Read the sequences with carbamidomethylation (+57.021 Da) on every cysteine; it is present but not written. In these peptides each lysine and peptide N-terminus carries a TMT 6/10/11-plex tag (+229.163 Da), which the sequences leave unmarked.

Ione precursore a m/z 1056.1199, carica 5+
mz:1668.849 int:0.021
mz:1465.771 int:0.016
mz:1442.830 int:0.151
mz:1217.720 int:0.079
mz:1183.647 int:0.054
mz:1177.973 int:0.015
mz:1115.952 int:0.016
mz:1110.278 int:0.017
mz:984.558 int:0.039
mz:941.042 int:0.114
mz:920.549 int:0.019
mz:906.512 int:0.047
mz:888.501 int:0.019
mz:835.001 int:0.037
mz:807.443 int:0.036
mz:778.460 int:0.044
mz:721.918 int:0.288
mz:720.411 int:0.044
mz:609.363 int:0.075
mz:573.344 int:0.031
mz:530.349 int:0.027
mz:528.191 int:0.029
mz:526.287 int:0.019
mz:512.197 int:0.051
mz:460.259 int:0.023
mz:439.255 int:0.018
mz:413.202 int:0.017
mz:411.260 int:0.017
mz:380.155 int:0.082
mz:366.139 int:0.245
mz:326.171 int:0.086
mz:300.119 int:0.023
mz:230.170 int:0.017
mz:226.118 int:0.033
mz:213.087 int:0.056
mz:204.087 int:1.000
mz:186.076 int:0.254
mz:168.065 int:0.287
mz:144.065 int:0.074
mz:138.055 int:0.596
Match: TELFSVN[+1930.6923]GTSLSPDILPQPTVAYRPGK
Probability correct: 0.90
PTMs: an N-glycan of composition HexNAc4Hex6Fuc1 on N7
Molecular formula: C220[13C]8H369N39[15N]2O99
Calculated mass: 5275.5309 Da
Precursor error: +6.1 ppm
Explained intensity: 96%
From protein: Hemocyanin type 1 (A0A7R6RYX0)
Observed mass: 5275.563 Da
Peak annotations:
530.349: y_3
920.549: y_6
1217.720: y_9
609.363: y_9^2
1442.830: y_11
721.918: y_11^2
778.460: y_12^2
835.001: y_13^2
941.042: y_15^2
984.558: y_16^2
460.259: b_2
573.344: b_3
720.411: b_4
807.443: b_5
906.512: b_6
1465.771: b_12
888.501: b_6-H2O
138.055: HexNAc fragment oxonium
144.065: HexNAc fragment oxonium
168.065: HexNAc-2H2O oxonium
186.076: HexNAc-H2O oxonium
204.087: HexNAc oxonium
366.139: HexHexNAc oxonium
512.197: HexHexNAcFuc oxonium
528.191: Hex2HexNAc oxonium
1115.952: Y0^3
1183.647: Y1^3
213.087: int PD
226.118: int PQ
300.119: int SPD
326.171: int PDI
413.202: int LSPD
439.255: int PDIL
230.170: tag ion

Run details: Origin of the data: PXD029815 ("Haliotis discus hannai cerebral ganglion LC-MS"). Source organism: Haliotis discus hannai. Conditions of this sample: run type: fraction series; material: cerebral ganglion; time of day: 00:00 (group D) and 12:00 (group L) mixed in TMT set. Proteolysis: trypsin. Instrument = LTQ FT; fragmentation = HCD.